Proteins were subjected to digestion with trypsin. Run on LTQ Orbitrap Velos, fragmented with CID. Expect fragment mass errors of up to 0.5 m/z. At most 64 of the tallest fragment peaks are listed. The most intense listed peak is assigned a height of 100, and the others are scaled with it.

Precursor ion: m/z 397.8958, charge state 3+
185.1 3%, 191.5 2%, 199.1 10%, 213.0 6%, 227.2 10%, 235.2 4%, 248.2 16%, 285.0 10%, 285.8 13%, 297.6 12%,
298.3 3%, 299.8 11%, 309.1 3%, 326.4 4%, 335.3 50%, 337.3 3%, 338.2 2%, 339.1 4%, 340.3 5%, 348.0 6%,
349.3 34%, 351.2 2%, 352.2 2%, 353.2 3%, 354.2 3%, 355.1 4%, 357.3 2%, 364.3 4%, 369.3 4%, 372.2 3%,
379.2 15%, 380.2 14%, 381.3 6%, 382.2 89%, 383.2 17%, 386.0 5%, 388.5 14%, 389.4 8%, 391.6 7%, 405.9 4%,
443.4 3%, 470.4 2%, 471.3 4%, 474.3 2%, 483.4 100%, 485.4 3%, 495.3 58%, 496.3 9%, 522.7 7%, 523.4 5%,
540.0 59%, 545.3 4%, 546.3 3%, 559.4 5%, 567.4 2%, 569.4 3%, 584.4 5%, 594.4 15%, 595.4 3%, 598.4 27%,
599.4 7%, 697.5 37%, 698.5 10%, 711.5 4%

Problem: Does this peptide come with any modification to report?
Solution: No, there is none to report.

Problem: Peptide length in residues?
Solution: 11 amino acid residues.

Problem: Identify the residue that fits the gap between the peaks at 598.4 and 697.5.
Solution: Gap of 99.1 observed, consistent with residue mass 99.1 for valine (V).

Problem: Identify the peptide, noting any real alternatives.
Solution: LLKDGAVLPHE
Estimated confidence: confident

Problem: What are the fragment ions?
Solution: 285.0 = y2, 382.2 = y3, 495.3 = y4, 248.2 = y4(2+), 594.4 = y5, 297.6 = y5(2+), 483.4 = y9(2+), 540.0 = y10(2+), 227.2 = b2, 470.4 = b4, 598.4 = b6, 299.8 = b6(2+), 697.5 = b7, 349.3 = b7(2+), 337.3 = b3-H2O, 199.1 = a2, 383.2 = y3 M+1, 496.3 = y4 M+1, 595.4 = y5 M+1, 599.4 = b6 M+1, 698.5 = b7 M+1

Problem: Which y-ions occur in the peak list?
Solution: y2, y3, y4, y5, y9 and y10.